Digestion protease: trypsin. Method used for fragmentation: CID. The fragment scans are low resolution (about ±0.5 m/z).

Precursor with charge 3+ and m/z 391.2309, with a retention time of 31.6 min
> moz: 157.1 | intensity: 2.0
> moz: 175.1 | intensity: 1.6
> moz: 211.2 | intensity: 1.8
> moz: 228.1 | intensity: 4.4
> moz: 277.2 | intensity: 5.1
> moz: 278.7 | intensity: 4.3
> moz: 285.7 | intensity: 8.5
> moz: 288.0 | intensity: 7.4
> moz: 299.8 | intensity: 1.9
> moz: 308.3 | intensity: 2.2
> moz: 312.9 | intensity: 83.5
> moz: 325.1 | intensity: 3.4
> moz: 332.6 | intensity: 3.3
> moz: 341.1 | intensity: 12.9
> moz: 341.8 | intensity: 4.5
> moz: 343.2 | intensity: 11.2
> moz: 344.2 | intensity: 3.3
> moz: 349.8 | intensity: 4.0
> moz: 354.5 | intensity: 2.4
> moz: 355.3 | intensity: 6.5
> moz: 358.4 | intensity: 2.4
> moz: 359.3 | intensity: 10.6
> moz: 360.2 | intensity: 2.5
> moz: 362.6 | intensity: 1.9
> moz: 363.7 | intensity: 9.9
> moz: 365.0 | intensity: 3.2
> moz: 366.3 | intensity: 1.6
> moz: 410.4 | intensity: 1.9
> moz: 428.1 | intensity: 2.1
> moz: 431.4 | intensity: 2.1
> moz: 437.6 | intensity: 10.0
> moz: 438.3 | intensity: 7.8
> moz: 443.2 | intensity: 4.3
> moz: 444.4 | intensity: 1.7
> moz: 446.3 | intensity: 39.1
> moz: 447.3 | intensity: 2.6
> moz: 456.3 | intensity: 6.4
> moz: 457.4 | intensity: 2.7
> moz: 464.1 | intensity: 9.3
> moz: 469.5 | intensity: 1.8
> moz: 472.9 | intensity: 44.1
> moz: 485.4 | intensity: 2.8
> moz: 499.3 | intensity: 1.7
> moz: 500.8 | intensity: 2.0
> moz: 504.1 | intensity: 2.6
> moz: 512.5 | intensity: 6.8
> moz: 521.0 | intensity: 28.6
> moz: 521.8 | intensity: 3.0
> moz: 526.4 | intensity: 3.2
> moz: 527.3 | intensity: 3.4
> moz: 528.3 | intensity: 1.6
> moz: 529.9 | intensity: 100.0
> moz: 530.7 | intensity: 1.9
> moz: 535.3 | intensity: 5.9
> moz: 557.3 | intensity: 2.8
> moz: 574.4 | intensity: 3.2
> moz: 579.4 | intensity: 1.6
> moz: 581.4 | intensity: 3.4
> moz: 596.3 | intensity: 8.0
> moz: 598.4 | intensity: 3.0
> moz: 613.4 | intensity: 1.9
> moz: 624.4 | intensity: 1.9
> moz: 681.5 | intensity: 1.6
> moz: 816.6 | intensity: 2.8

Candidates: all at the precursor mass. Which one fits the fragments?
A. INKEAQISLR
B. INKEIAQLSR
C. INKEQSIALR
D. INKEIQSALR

The answer is D. Matches among the b and y ions: 12 for A, 12 for B, 12 for C and 16 for D.

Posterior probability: 99%
What each peak is: y3 359.3, y4 446.3, y5 574.4, y7 816.6, y8^2+ 472.9, y9^2+ 529.9, b2 228.1, b4 485.4, b5 598.4, b6^2+ 363.7, y3-18 341.1, y8-18^2+ 464.1, y9-18^2+ 521.0, y3 M+1 360.2, y4 M+1 447.3